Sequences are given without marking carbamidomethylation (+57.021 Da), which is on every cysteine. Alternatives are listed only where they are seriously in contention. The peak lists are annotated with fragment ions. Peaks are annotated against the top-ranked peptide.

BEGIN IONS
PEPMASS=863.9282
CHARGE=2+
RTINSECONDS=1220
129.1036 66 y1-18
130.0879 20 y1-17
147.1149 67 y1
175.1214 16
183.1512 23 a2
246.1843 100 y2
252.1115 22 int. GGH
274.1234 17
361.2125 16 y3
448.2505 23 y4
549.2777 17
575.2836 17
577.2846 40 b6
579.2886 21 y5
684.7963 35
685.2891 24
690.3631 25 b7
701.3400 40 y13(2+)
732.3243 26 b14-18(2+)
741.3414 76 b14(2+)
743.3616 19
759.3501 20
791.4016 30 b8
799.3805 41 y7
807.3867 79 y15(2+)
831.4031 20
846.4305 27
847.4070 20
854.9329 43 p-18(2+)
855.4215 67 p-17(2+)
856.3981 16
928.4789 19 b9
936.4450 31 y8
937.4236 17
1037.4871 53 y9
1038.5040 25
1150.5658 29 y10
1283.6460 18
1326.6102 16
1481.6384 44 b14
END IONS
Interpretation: LPDGGHLTHGYMSDVK
Match confidence: confident
Modifications: none
Intensity explained: 76%
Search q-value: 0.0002
Species: Homo sapiens
Order taken from the database: P2-D3, G4-H6, G10-Y11

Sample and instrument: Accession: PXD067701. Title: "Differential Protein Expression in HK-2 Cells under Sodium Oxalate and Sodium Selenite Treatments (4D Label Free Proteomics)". Biological source: Homo sapiens. Conditions of this sample: strain: HK-2; material: cells; treatment: sodium oxalate. The proteins were cleaved with trypsin. Run on Q Exactive, fragmented with HCD.